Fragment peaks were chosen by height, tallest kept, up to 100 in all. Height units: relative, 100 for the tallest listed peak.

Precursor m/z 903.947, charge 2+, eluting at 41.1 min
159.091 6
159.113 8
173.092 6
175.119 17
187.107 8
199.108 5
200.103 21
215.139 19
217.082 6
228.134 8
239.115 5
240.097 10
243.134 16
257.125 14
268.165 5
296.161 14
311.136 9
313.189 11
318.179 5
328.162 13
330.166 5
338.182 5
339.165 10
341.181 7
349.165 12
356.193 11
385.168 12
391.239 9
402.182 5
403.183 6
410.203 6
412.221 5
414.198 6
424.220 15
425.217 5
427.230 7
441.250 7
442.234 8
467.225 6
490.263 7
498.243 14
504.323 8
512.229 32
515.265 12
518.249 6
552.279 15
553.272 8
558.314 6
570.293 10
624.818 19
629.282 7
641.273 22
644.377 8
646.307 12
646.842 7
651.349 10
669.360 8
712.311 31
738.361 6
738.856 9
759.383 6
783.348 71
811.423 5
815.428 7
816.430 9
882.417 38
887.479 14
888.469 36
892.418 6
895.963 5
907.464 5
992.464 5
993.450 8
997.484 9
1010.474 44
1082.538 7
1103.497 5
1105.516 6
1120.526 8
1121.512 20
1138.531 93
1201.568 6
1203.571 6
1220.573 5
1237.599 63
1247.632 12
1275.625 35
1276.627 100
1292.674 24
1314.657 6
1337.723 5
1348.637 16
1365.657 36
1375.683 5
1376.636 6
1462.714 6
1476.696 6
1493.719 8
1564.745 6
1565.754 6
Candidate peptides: {"ELAQQVQQVAAEYC(pam)R": "very likely, 90%"}
Modifications: propionamide on C14 | Theoretical neutral mass: 1805.8730 Da | Share of listed intensity explained: 56% | Backbone bonds with an ion: 13 of 14 | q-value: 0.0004 | Precursor neutral mass: 1805.879 Da
Ions assigned: 175.119 -> y1, 349.165 -> y2, 512.229 -> y3, 641.273 -> y4, 712.311 -> y5, 783.348 -> y6, 882.417 -> y7, 1010.474 -> y8, 1138.531 -> y9, 1237.599 -> y10, 1365.657 -> y11, 1493.719 -> y12, 1564.745 -> y13, 243.134 -> b2, 442.234 -> b4, 570.293 -> b5, 669.360 -> b6, 992.464 -> y8-H2O, 993.450 -> y8-NH3, 1120.526 -> y9-H2O, 1121.512 -> y9-NH3, 1220.573 -> y10-NH3, 1348.637 -> y11-NH3, 1476.696 -> y12-NH3, 738.361 -> y12-H2O²⁺, 738.856 -> y12-NH3²⁺, 296.161 -> b3-H2O, 424.220 -> b4-H2O, 552.279 -> b5-H2O, 651.349 -> b6-H2O, 907.464 -> b8-H2O, 215.139 -> a2, 200.103 -> int AQ, 228.134 -> int QV, 257.125 -> int QQ, 313.189 -> int LAQ, 328.162 -> int AQQ, 356.193 -> int QQV, 427.230 -> int AQQV, 1565.754 -> y13 iso1

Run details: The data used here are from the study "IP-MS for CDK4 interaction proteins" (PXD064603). The origin of the sample is Homo sapiens. Sample details: strain: HEK-293T; material: cells; genotype: Flag empty vector; treatment: anti-Flag immunoprecipitation; time: 48 h after transfection; extract: Flag M2-agarose pull-down, SDS-PAGE. Digestion protease: trypsin. MS2 spectra: HCD, acquired on Orbitrap Fusion Lumos.